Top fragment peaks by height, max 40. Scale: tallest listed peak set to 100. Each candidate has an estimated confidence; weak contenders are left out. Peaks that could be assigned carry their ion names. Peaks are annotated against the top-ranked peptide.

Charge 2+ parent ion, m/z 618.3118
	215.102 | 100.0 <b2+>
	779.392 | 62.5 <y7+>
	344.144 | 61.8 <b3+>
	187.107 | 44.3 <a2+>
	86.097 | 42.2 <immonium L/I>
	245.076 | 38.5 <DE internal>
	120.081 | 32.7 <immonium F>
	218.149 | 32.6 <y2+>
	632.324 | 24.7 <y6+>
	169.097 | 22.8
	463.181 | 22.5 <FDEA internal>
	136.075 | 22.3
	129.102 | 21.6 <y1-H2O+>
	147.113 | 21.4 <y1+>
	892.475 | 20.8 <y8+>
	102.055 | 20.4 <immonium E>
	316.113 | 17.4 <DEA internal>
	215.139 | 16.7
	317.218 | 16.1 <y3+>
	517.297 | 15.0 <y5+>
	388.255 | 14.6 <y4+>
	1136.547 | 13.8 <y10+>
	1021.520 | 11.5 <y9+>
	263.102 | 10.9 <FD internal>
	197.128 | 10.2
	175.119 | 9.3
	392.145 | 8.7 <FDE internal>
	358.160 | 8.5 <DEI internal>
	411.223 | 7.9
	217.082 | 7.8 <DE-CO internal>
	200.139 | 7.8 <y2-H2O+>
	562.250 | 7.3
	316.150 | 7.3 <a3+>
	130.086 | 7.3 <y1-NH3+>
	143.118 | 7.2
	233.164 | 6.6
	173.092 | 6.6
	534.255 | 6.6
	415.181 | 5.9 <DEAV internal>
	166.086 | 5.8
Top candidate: VDEIFDEAVAK
Confidence: high
Modified residues: none
Theoretical neutral mass: 1234.6081 Da
Precursor error: +0.7 ppm
Intensity explained: 84%
From protein: tRNA-splicing ligase RtcB (rtcB, B5Y888)
Protein positions: 208-218
Order not shown by the fragments: none

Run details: Conditions of this sample: organism: SEM1b microbial consortium (Ruminiclostridium thermocellum, Coprothermobacter proteolyticus, Methanothermobacter thermautotrophicus and others); material: cells from culture; medium: spruce cellulose medium; time: 18 h. Proteolysis: trypsin. Mass spectrometer: Q Exactive. Fragmentation method: HCD.